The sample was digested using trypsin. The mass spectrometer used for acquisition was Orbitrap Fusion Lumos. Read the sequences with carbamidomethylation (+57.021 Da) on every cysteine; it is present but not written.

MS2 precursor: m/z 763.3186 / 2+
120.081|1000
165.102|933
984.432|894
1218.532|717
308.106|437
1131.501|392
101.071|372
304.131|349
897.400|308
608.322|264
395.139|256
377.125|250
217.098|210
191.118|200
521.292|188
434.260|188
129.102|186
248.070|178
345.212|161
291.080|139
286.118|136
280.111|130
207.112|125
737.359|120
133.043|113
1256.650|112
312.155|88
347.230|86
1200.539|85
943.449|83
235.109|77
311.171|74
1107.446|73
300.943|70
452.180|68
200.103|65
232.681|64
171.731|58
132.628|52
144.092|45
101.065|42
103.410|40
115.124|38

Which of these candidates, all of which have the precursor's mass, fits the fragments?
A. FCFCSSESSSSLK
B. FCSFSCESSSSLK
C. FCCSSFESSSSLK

Answer: B
In terms of matched b and y ions, the counts are 7 for A, 10 for B and 7 for C.

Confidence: very high
What each peak is:
- imm(F), 120.081
- y9+, 984.432
- y11+, 1218.532
- b2+, 308.106
- y10+, 1131.501
- y8+, 897.400
- y6+, 608.322
- b3+, 395.139
- b3-H2O+, 377.125
- int. SF-H2O, 217.098
- y5+, 521.292
- y4+, 434.260
- y1-H2O+, 129.102
- int. CS, 248.070
- a2+, 280.111
- int. SF-CO, 207.112
- imm(C(cam)), 133.043
- y3+, 347.230
- int. SF, 235.109